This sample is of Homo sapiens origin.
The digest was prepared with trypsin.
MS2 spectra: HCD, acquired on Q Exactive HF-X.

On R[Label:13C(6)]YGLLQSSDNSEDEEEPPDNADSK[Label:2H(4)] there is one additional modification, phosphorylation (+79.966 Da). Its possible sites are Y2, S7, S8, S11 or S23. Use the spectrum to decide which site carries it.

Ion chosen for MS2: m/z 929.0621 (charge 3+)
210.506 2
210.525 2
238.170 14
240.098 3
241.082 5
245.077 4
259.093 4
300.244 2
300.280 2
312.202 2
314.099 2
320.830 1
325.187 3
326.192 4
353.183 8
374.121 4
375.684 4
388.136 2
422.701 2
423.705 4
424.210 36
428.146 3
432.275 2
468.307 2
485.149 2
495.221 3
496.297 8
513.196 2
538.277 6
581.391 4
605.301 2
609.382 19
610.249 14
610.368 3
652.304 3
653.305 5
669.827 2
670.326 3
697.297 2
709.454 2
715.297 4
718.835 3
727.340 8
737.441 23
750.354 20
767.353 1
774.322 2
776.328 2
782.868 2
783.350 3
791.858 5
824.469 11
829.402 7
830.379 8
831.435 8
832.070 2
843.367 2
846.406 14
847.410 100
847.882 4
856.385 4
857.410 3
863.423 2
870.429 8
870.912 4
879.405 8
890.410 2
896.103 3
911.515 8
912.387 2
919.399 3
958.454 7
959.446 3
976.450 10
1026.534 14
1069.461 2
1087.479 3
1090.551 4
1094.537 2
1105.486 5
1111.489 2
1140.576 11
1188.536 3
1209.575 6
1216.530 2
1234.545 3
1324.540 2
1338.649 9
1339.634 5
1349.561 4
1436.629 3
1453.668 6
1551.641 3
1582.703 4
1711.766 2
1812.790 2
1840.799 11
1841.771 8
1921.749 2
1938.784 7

site: S11 | peptide: R[Label:13C(6)]YGLLQSSDNS[Phospho]EDEEEPPDNADSK[Label:2H(4)]. Placement on S11 fits b8 at 911.515, b9 at 1026.534 and b10 at 1140.576; placement on S8 does not. The fragment evidence, b7 at 824.469, b9 at 1026.534 and b10 at 1140.576, agrees with S11 but not with S7. Placement on S11 fits b5 at 609.382, b6 at 737.441 and b9 at 1026.534; placement on Y2 does not.

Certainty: firm
Identified fragments:
y2 238.170
internal EE-H2O 241.082
internal ED 245.077
internal EE 259.093
b2 326.192
internal EDE 374.121
y7²⁺ 375.684
internal EEE 388.136
y8²⁺ 424.210
internal PPDNA 495.221
b4 496.297
internal PDNAD 513.196
y5 538.277
a5 581.391
b11-H3PO4²⁺ 605.301
b5 609.382
internal PPDNAD 610.249
y6 653.305
b12-H3PO4²⁺ 669.827
b12-H3PO4²⁺+i 670.326
b13-H3PO4²⁺ 727.340
b6 737.441
y7 750.354
y14-H3PO4²⁺ 774.322
b13²⁺ 776.328
b14-H3PO4²⁺ 791.858
b7 824.469
y8-H2O 829.402
y8-NH3 830.379
y8 847.410
b15-H3PO4²⁺ 856.385
b8 911.515
y9-H2O 958.454
y9 976.450
b9 1026.534
y10-H2O 1087.479
y10 1105.486
b10 1140.576
y11-H2O 1216.530
y11 1234.545
b12-H3PO4 1338.649
y12 1349.561
b12 1436.629
b13-H3PO4 1453.668
b13 1551.641
b14-H3PO4 1582.703
b15-H3PO4 1711.766
b16-H3PO4 1840.799
b16-NH3 1921.749
b16 1938.784